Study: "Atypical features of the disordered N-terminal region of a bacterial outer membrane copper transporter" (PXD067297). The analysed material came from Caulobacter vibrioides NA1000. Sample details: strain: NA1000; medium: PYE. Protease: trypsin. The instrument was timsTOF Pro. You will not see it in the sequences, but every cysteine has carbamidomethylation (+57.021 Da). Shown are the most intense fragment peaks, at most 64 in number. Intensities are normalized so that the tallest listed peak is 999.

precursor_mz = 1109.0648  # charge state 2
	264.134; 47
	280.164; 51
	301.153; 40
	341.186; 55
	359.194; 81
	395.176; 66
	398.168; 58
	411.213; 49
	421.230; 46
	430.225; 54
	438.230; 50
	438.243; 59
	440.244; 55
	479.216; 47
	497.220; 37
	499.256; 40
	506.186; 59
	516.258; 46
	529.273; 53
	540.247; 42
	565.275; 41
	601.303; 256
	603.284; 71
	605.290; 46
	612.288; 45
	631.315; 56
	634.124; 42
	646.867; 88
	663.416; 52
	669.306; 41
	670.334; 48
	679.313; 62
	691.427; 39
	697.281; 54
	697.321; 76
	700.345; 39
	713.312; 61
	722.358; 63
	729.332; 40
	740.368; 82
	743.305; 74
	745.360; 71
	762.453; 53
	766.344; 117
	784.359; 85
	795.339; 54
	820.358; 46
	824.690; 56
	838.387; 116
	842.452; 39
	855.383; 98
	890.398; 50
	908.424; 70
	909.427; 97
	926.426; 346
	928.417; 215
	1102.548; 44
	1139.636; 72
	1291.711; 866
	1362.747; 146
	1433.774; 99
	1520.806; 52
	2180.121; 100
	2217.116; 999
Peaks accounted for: parent (2217.116); y13 (1291.711); b9 (926.426); y5 (601.303); y14 (1362.747); b7-18 (766.344); y15 (1433.774); b8 (855.383); b7 (784.359); b6 (697.321); b9-18 (908.424); b6-18 (679.313); y16 (1520.806); y4 (438.230); y17^2+ (842.452)
Candidate sequences:
- ADSIFYSAAPGPGLAVVYFGSK | 0.90
Modified residues: none | Calculated mass: 2216.1154 Da | Cleavages seen: 7 of 21 | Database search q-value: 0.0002 | Taxon: Caulobacter vibrioides | Observed mass: 2216.115 Da